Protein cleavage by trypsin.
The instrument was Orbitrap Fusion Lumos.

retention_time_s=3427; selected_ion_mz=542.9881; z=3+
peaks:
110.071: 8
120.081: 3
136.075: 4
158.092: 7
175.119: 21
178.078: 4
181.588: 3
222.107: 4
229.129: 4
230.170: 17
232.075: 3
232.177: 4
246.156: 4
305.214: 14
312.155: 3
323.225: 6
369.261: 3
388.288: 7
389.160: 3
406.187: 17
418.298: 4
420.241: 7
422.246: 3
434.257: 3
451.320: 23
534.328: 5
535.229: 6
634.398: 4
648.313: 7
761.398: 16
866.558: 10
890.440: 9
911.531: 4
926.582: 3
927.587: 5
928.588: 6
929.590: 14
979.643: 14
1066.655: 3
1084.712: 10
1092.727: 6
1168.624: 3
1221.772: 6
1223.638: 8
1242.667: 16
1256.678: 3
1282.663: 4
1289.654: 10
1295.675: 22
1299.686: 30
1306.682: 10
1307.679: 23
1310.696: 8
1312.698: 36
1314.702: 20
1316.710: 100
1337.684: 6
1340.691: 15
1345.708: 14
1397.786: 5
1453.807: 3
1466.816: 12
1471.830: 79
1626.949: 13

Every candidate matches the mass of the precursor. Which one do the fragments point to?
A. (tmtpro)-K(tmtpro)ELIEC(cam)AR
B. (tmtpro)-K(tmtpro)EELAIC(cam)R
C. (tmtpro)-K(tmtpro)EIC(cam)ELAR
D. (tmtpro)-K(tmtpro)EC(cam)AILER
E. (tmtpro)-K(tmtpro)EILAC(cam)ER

The peptide is (tmtpro)-K(tmtpro)ELIEC(cam)AR (A).

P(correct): 0.99
Assignments:
mz,ion
158.092,y1-NH3
175.119,y1
229.129,y2-NH3
246.156,y2
305.214,cleaved tag
369.261,b1++
389.160,y3-NH3
406.187,y3
535.229,y4
648.313,y5
761.398,y6
866.558,b2
890.440,y7
979.643,b3
1092.727,b4
1221.772,b5
1626.949,prec